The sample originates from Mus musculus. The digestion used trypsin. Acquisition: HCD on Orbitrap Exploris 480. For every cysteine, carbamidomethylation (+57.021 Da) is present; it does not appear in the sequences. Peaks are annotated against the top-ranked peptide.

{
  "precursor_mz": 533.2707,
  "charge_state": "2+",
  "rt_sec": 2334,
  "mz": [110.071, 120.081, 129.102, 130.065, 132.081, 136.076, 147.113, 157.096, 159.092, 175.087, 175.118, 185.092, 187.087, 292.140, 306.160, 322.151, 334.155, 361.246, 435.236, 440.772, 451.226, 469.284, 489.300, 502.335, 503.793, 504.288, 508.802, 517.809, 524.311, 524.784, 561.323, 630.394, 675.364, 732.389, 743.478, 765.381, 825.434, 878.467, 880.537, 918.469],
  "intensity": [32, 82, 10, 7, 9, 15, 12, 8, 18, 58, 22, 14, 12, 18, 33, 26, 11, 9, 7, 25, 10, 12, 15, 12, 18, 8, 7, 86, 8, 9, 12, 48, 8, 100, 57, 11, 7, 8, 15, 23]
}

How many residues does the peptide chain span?
It contains 9 residues.

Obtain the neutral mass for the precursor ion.
With 1.00728 as the proton mass, (m/z − 1.00728) × 2 = 1064.527 Da.

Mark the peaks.
147.113 [y1], 361.246 [y3], 561.323 [y5], 675.364 [y6], 732.389 [y7], 918.469 [y8], 334.155 [b2], 129.102 [y1-H2O], 451.226 [y8-NH3++], 306.160 [a2], 120.081 [immonium F], 159.092 [immonium W]

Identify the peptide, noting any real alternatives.
FWGNAETLK
ID confidence: 99%

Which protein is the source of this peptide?
Nardilysin (Nrdc, Q8BHG1), residues 355 to 363.

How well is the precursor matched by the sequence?
The calculated m/z is 533.2718, so the error is -2.1 ppm.